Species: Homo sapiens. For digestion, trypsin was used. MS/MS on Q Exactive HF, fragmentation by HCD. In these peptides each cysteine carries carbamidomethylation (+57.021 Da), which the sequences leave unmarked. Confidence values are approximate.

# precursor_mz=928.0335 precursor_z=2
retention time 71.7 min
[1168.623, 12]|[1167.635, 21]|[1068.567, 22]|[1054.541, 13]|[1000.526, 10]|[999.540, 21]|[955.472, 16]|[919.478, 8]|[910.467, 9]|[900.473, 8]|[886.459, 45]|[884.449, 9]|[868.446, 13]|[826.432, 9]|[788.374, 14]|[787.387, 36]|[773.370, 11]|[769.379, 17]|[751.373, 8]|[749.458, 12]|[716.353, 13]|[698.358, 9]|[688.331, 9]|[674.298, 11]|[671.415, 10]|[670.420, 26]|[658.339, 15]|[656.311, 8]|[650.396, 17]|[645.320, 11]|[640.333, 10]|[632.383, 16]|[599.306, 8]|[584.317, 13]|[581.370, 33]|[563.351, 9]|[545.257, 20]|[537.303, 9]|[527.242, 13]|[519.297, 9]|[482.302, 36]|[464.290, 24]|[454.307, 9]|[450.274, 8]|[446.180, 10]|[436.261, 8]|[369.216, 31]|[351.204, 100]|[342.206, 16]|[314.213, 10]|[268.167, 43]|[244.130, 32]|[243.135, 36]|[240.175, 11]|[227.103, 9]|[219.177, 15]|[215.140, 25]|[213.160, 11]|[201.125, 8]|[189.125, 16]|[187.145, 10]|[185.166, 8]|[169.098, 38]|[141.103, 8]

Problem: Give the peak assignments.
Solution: {"y2+": 189.125, "a2+": 215.140, "b2+": 243.135, "int VPA": 268.167, "a3+": 314.213, "b3+": 342.206, "int PAVT": 369.216, "int PAVTL": 482.302, "int PAVTLV": 581.370, "b6+": 645.320, "y7+": 670.420, "b7+": 716.353, "b8-H2O+": 769.379, "b8+": 787.387, "b9-H2O+": 868.446, "b9+": 886.459, "b10+": 999.540, "b11-H2O+": 1068.567, "b12-H2O+": 1167.635}

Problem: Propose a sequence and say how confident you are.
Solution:
- IEVSTDAAVLSVPAVTLVA, 99%

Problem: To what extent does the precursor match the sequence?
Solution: The theoretical m/z is 928.0248, which gives an error of +9.4 ppm.

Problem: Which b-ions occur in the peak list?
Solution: b2, b3, b6, b7, b8, b9 and b10.

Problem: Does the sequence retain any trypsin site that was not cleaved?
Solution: No, none.